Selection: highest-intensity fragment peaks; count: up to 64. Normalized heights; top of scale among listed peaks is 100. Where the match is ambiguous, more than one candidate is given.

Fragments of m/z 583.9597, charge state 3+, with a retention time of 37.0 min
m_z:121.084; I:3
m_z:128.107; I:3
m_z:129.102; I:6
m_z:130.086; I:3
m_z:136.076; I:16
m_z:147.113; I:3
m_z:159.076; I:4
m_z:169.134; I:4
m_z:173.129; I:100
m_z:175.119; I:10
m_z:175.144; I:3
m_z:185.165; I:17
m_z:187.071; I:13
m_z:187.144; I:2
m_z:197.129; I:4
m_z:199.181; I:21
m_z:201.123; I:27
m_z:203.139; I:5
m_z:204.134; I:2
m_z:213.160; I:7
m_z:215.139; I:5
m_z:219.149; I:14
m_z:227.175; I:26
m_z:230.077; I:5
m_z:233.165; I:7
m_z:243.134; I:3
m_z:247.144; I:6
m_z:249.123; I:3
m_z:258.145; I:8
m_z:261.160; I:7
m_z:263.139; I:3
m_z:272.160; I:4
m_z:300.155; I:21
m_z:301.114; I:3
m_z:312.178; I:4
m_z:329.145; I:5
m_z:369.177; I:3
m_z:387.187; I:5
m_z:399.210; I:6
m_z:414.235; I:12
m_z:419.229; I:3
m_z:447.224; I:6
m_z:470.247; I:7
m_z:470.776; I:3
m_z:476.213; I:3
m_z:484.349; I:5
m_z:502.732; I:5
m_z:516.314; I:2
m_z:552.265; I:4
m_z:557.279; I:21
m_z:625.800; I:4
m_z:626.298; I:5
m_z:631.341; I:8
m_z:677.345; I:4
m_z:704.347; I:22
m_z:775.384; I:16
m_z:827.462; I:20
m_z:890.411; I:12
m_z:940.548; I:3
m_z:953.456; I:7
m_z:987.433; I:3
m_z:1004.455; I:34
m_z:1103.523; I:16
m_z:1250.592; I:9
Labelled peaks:
- y(1), 175.119
- y(2), 312.178
- y(3), 399.210
- y(4), 470.247
- y(5), 557.279
- y(6), 704.347
- y(7), 775.384
- y(8), 890.411
- y(9), 1004.455
- y(9)++, 502.732
- y(10), 1103.523
- y(10)++, 552.265
- y(11), 1250.592
- y(11)++, 625.800
- b(2), 201.123
- b(3), 258.145
- b(4), 387.187
- y(9)-NH3, 987.433
- b(4)-H2O, 369.177
- a(2), 173.129
- int. SA, 159.076
- int. GE, 187.071
- int. EI-CO, 215.139
- int. FV-CO, 219.149
- int. ND, 230.077
- int. IF-CO, 233.165
- int. EI, 243.134
- int. FV, 247.144
- int. IF, 261.160
- int. LGE, 300.155
- int. NDA, 301.114
- int. VND, 329.145
- int. GEIF, 447.224
- int. FVND, 476.213
- y(11)++ 13C, 626.298
Sequences that fit:
- SLGEIFVNDAFSASHR [near certain, 99%]
Modified residues: none | Formula: C77H116N22O25 | Explained intensity: 68% | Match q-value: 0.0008

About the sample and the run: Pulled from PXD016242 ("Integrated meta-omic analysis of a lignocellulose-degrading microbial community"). Recorded for this sample: organism: SEM1b microbial consortium (Ruminiclostridium thermocellum, Coprothermobacter proteolyticus, Methanothermobacter thermautotrophicus and others); material: cells from culture; medium: spruce cellulose medium; time: 38 h. The digesting enzyme was trypsin. Mass spectrometer Q Exactive, fragmentation HCD.